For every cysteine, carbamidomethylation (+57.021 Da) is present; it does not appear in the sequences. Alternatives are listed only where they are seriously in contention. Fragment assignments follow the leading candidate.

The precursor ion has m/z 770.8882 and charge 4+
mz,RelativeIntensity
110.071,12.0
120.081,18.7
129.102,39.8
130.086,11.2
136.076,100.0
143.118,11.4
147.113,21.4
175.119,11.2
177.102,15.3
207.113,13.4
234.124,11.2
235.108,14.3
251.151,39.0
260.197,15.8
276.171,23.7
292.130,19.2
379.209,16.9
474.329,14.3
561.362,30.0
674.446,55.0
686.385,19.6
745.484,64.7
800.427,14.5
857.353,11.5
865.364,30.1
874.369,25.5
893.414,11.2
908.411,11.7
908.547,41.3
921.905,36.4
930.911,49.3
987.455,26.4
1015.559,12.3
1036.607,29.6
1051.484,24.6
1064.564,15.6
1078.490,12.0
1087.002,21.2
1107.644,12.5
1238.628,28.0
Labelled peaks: y1 147.113, y2 260.197, y4 474.329, y5 561.362, y6 674.446, y7 745.484, y8 908.547, y10 1036.607, y11 1107.644, b2 251.151, b3 379.209, b8 893.414, b16^2 874.369, b17^2 930.911, b18^2 987.455, b20^2 1051.484, b21^2 1087.002, y1-H2O 129.102, y1-NH3 130.086, b16-H2O^2 865.364, b17-H2O^2 921.905, b21-NH3^2 1078.490, AY-CO internal 207.113, AY internal 235.108, GAY internal 292.130, immonium H 110.071, immonium Y 136.076
Sequence: IHQNN(+0.98)GLDTENNHN(+0.98)GSLLAGAYAISTLIK [0.60]; else IHQNN(+0.98)GLDTENN(+0.98)HNGSLLAGAYAISTLIK [0.10]; else IHQNN(+0.98)GLDTEN(+0.98)NHNGSLLAGAYAISTLIK [0.10]; else IHQN(+0.98)NGLDTENNHN(+0.98)GSLLAGAYAISTLIK [0.10]
The peaks do not settle the modification site.

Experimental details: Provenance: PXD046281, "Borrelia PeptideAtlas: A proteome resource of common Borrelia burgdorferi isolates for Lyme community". Taxon: Borreliella burgdorferi. Proteome resource for common Borrelia burgdorferi isolates, built from total proteome, secretome and membrane proteome datasets of laboratory and infective isolates grown under different conditions. These runs cover B31 in stationary phase, surface-biotinylated membrane proteome of B31-5A4, and a high pH fractionated total proteome of B31-5A4. Sample details: run type: fraction series; strain: B31-5A4; extract: total proteome, high pH reversed-phase fractionation; fraction: fraction 9.